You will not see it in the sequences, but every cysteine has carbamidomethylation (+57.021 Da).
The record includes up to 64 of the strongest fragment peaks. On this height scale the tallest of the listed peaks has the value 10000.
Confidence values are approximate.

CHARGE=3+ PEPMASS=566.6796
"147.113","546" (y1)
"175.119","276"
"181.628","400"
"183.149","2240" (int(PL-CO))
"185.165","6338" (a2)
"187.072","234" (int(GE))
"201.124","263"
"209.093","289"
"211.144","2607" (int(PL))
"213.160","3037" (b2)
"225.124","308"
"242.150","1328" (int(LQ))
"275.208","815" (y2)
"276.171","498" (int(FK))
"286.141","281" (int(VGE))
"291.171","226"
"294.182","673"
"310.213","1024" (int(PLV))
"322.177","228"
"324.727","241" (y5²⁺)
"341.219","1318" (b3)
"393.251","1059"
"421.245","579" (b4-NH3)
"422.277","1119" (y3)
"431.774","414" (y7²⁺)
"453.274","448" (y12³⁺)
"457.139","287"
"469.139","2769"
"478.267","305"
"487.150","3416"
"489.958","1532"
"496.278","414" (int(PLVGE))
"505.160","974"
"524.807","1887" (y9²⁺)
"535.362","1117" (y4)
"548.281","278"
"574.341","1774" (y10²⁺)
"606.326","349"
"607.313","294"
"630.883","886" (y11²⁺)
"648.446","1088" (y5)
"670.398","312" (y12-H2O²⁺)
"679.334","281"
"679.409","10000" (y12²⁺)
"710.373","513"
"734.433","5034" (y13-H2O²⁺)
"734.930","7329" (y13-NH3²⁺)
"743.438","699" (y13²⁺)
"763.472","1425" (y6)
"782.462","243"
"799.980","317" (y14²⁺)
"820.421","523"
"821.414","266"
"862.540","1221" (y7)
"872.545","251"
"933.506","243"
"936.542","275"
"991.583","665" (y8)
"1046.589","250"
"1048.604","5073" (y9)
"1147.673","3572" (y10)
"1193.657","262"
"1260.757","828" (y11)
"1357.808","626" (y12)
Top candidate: VLQPLVGEVDILFKK 0.99
Modified residues: none | Formula: C81H136N18O21 | Theoretical neutral mass: 1697.0127 Da | Precursor mass error: +2.5 ppm | Explained intensity: 80% | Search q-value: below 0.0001 | Order taken from the database: none

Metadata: The sample was obtained from Cricetulus griseus. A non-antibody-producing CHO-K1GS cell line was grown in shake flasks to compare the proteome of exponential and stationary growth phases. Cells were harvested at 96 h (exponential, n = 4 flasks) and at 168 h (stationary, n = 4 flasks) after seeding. Experimental condition: strain: CHO-K1GS (non-antibody producing); material: cell pellet; medium: CD FortiCHO with 4 mM L-glutamine; treatment: cycloheximide before harvest; dose: 100 µg/ml for 5 min; time: 96 h (exponential phase). Protease: trypsin. Fragment spectra were generated by HCD and measured on Orbitrap Eclipse.